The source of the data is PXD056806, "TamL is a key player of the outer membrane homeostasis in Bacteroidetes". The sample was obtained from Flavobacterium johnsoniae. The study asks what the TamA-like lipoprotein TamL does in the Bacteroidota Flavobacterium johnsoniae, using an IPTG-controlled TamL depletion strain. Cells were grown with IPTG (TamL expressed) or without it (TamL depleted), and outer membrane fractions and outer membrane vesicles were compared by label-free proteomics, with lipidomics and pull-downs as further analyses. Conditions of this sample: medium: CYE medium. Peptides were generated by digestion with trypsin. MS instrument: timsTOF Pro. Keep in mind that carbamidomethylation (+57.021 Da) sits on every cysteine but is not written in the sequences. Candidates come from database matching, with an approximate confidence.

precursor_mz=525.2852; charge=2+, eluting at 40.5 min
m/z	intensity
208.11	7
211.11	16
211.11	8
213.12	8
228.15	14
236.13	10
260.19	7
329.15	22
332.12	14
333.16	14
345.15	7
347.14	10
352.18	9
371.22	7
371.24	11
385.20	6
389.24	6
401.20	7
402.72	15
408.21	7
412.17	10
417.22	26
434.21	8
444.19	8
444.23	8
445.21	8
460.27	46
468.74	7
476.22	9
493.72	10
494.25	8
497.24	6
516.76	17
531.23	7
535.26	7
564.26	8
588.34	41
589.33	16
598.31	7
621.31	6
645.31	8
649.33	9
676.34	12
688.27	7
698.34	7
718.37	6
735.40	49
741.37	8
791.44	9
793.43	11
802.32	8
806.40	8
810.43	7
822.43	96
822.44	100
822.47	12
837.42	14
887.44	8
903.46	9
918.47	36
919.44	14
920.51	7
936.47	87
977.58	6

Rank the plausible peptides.
LNSFQAELK
Confidence in the match: 99%

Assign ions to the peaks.
260.19 y(2); 389.24 y(3); 460.27 y(4); 588.34 y(5); 735.40 y(6); 822.44 y(7); 936.47 y(8); 468.74 y(8) 2+; 903.46 b(8); 718.37 y(6)-NH3; 402.72 y(7)-H2O 2+; 918.47 y(8)-H2O; 919.44 y(8)-NH3; 211.11 b(2)-NH3; 444.23 b(4)-H2O; 445.21 b(4)-NH3; 329.15 int. QAE; 476.22 int. FQAE

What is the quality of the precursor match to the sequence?
m/z calculated: 525.2849. Resulting error: +0.5 ppm.

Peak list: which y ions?
y2, y3, y4, y5, y6, y7 and y8.

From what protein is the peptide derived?
Cof-like hydrolase (SAMN05444388_12112, A0A1M5VXY7), residues 129 to 137 (shared; other genes: 1).

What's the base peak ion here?
The signal at m/z 822.44 is annotated y(7): the last 7 residues (SFQAELK), charge 1+.